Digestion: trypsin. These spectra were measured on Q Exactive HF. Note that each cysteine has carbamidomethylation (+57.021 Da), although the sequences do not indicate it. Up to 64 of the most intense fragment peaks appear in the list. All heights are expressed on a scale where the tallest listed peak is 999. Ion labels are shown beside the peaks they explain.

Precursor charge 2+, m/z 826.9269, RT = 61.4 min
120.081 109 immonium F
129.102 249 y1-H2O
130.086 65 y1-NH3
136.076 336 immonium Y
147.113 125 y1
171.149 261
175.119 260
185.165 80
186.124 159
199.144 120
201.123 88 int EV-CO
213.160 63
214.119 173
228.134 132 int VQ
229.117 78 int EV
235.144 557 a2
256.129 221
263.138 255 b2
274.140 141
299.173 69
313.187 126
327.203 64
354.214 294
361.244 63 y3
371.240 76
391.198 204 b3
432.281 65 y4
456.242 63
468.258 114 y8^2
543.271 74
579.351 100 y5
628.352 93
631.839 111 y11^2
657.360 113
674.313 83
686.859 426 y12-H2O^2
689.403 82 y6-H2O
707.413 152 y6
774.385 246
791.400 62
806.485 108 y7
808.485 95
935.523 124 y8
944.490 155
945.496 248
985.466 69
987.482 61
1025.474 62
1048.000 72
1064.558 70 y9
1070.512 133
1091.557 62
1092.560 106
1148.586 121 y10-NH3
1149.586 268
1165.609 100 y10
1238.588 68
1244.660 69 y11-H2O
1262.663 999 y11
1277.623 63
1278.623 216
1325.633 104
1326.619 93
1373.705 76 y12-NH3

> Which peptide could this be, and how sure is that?
1. YVQPTEEVQFATIK: secure, 99%
Probable second peptide in the scan: VVNAPIFHVNSDDPEAVMHVCK [z=3] - 199.144 -> b2, 313.187 -> b3, 543.271 -> y4, 674.313 -> y5, 1070.512 -> y9